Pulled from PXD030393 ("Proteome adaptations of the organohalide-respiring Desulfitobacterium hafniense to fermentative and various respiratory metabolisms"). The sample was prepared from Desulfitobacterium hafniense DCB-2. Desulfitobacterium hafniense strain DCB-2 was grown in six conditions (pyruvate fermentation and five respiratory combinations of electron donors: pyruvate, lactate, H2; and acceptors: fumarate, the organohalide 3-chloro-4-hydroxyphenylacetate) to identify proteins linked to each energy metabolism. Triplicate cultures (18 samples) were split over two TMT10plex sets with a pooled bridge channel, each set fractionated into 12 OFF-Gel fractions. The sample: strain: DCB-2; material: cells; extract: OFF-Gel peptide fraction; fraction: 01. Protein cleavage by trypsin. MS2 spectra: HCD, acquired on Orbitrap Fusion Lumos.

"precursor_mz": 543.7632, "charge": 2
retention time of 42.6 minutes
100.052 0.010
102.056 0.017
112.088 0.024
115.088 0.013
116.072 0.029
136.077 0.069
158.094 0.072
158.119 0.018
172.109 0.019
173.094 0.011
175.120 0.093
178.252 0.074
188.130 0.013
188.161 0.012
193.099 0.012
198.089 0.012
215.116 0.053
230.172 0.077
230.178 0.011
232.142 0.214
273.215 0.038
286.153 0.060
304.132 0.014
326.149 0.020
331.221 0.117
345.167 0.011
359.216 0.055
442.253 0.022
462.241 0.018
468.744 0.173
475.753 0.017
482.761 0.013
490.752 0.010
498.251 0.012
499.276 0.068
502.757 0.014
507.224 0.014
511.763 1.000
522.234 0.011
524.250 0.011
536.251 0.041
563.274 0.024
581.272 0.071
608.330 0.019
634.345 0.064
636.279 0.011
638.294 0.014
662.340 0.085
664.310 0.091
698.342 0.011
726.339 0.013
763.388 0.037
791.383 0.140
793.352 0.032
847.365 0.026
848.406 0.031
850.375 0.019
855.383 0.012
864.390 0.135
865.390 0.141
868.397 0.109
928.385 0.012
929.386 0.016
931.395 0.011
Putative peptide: (+229.16)-Q(+0.98)M(+15.99)GYEGR
Confidence: secure
Runners-up: none found
Chemical formula: C42[13C]4H72N11[15N]O16S | Calculated monoisotopic mass: 1085.5015 Da | Error: +9.6 ppm | Share of listed intensity explained: 64% | Backbone bonds with an ion: 6 of 6 | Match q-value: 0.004 | Protein: Citryl-CoA lyase (Dhaf_3086, B8G048) | Protein positions: 213-219 | Organism: Desulfitobacterium hafniense | Measured neutral mass: 1085.512 Da
Peak labels: 102.056 is imm(E) | 112.088 is imm(R-NH3) | 136.077 is imm(Y) | 158.094 is y1-NH3 | 175.120 is y1 | 215.116 is y2-NH3 | 230.172 is intact tag | 232.142 is y2 | 331.221 is a1 | 359.216 is b1 | 442.253 is b2-CH4SO | 499.276 is b3-CH4SO | 507.224 is y4-NH3 | 511.763 is precursor-CH4SO^2 | 524.250 is y4 | 563.274 is b3 | 581.272 is y5 | 662.340 is b4-CH4SO | 664.310 is y6-CH4SO | 698.342 is a4 | 726.339 is b4 | 791.383 is b5-CH4SO | 848.406 is b6-CH4SO | 855.383 is b5